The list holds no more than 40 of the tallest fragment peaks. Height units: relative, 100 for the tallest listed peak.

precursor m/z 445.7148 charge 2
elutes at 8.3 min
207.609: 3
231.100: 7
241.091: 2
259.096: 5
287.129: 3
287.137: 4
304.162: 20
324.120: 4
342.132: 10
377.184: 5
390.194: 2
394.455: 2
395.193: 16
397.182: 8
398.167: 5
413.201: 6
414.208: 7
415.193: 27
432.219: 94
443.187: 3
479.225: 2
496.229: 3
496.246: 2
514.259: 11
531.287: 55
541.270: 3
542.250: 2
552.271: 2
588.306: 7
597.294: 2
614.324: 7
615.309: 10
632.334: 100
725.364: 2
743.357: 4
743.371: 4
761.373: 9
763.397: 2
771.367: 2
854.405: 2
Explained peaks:
mz,ion
304.162,y2 +ER
432.219,y3 +Q
531.287,y4 +V
632.334,y5 +T
761.373,y6 +E
259.096,b2 +EE
287.137,y2-NH3
414.208,y3-H2O
415.193,y3-NH3
514.259,y4-NH3
614.324,y5-H2O
615.309,y5-NH3
743.371,y6-H2O
342.132,b3-H2O
231.100,a2
Shortlist:
1. EETVQER (prob. 99%)
Elemental formula: C35H59N11O16 | Calculated mass: 889.4141 Da | Precursor mass error: +1.0 ppm | Protein match: Holdfast attachment protein (hfaE, A0A0H3C9U6) | Position in protein: 285-291 | Taxon: Caulobacter vibrioides | Measured neutral mass: 889.415 Da | Stretches of unproven order: E6-R7

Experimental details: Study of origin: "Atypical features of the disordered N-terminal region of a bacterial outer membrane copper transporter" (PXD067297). The biological material was derived from Caulobacter vibrioides NA1000. Conditions of this sample: strain: NA1000; medium: PYE. The protease used was trypsin. Recorded on timsTOF Pro.